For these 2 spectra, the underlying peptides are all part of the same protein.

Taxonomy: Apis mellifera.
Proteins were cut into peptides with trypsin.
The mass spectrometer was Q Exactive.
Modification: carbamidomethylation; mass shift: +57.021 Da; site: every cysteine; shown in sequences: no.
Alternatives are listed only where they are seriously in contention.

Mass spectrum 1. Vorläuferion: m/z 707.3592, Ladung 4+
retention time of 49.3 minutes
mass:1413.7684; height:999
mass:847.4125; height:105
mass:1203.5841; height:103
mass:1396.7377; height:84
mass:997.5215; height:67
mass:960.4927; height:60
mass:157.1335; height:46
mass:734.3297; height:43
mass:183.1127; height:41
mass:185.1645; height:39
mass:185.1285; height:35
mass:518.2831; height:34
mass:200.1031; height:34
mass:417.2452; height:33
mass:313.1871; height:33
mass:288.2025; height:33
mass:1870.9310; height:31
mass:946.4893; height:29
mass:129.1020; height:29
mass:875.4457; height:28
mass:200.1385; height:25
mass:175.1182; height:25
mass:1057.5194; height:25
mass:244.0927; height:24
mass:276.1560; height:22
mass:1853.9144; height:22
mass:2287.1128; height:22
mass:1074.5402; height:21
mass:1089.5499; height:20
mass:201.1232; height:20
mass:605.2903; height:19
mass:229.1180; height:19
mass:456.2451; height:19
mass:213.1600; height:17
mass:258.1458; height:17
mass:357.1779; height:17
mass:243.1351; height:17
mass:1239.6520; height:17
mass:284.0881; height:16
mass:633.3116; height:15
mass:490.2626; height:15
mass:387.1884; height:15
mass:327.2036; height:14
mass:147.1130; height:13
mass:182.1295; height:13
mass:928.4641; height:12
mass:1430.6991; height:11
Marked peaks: y1 147.1130; y2 276.1560; y4 518.2831; y5 633.3116; y7 875.4457; y8 946.4893; y9 1074.5402; y10 1203.5841; y12 1430.6991; b2 185.1285; b3 313.1871; y1-H2O 129.1020; y2-H2O 258.1458; y3-H2O 387.1884; y8-H2O 928.4641; y16-H2O 1853.9144; a2 157.1335; QVE internal 357.1779
Putative peptide: LAQVEGDLEANKQNLEQANKDLEEK [very high]

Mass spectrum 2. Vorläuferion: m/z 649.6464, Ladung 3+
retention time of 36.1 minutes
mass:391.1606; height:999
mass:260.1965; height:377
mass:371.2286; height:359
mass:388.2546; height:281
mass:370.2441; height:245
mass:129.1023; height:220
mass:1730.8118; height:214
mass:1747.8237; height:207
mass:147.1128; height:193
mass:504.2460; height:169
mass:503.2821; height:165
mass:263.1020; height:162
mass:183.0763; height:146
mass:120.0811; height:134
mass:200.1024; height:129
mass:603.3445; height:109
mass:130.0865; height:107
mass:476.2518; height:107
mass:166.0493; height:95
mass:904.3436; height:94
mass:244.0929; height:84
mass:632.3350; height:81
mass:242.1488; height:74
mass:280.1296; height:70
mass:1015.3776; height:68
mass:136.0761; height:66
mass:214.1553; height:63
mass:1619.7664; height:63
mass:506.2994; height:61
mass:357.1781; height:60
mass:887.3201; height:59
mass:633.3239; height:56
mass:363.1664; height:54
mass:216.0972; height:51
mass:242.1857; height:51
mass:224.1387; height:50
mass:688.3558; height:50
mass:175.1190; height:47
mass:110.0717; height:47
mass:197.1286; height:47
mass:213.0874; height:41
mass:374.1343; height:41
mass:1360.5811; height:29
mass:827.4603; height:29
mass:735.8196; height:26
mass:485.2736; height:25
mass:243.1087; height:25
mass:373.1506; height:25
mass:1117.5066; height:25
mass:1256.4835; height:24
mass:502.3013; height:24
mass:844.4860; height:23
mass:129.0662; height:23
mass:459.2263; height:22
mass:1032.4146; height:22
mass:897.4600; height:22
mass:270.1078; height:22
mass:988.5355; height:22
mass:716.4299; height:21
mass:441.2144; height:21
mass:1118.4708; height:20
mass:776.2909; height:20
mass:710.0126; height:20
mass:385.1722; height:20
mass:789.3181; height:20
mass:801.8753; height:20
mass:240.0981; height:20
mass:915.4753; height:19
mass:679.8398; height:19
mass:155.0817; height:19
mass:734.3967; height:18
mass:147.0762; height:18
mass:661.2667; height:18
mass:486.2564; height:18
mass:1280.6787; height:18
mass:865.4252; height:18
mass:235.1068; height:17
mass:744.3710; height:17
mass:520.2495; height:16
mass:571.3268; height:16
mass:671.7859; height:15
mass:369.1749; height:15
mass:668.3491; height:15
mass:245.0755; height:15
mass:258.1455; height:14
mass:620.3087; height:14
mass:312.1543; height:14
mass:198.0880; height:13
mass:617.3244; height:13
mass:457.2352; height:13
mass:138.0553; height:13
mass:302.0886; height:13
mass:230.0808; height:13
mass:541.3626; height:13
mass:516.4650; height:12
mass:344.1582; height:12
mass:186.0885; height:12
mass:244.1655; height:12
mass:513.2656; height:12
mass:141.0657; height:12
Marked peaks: y1 147.1128; y2 260.1965; y3 388.2546; y4 502.3013; y5 603.3445; y6 716.4299; y7 844.4860; y11(2+) 688.3558; y13 1619.7664; y14 1747.8237; b2 200.1024; y1-H2O 129.1023; y1-NH3 130.0865; y2-H2O 242.1857; y3-H2O 370.2441; y3-NH3 371.2286; y4-NH3 485.2736; y7-NH3 827.4603; y11-NH3(2+) 679.8398; y13-NH3(2+) 801.8753; y14-NH3 1730.8118; b2-NH3 183.0763; TNQ internal 344.1582; DQL internal 357.1781
Putative peptide: AQQDEERMDQLTNQLK [very high]

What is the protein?
Tropomyosin-1 (408414, A0A7M7GLV1).

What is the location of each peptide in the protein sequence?
LAQVEGDLEANKQNLEQANKDLEEK (50-74), AQQDEERMDQLTNQLK (134-149).

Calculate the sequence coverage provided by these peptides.
The sequence coverage is 41 of 284 residues, equal to 14%.